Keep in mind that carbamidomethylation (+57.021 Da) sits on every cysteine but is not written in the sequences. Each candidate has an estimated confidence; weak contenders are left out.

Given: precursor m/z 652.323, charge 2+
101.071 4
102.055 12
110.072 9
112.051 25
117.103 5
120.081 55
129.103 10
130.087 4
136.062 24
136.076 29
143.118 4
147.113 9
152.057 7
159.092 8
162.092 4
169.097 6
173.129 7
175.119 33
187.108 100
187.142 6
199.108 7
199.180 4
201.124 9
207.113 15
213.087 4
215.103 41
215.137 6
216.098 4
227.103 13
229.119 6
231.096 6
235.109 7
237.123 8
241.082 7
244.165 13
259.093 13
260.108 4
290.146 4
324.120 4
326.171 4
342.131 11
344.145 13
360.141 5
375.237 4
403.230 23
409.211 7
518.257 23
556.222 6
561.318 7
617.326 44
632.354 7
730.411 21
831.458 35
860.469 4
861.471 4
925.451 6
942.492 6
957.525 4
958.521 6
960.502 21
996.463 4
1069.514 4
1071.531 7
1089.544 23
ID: DVEETIVDLDR
Probability: 99%
Molecular formula: C54H90N14O23
Bond coverage: 9 of 10
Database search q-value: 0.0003
From protein: t-SNARE affecting a late Golgi compartment protein 1 (TLG1, Q03322)
Position in protein: 47-57
Species: Saccharomyces cerevisiae
Observed mass: 1302.631 Da
Order not fixed by the main ion series: D1-V2
Peak labels: {"imm. E": 102.055, "y1": 175.119, "a2": 187.108, "VE-CO internal": 201.124, "ET-H2O internal": 213.087, "b2": 215.103, "TI internal": 215.137, "VE internal": 229.119, "ET internal": 231.096, "EE-H2O internal": 241.082, "EE internal": 259.093, "y2": 290.146, "EET-H2O internal": 342.131, "b3": 344.145, "EET internal": 360.141, "y3": 403.230, "y4": 518.257, "b5-H2O": 556.222, "y5": 617.326, "y6": 730.411, "y7": 831.458, "y8-H2O": 942.492, "y8": 960.502, "y9-H2O": 1071.531, "y9": 1089.544}

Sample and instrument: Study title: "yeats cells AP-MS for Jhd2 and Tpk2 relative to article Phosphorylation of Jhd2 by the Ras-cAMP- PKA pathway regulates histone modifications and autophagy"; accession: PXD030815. The biological material was derived from Saccharomyces cerevisiae. Recorded for this sample: material: affinity-purified protein complexes from cell lysate; medium: YPD rich medium; time: grown to OD600 1.0; extract: anti-FLAG or IgG bead affinity purification, on-bead trypsin digest. The protease used was trypsin. Run on Q Exactive HF, fragmented with HCD.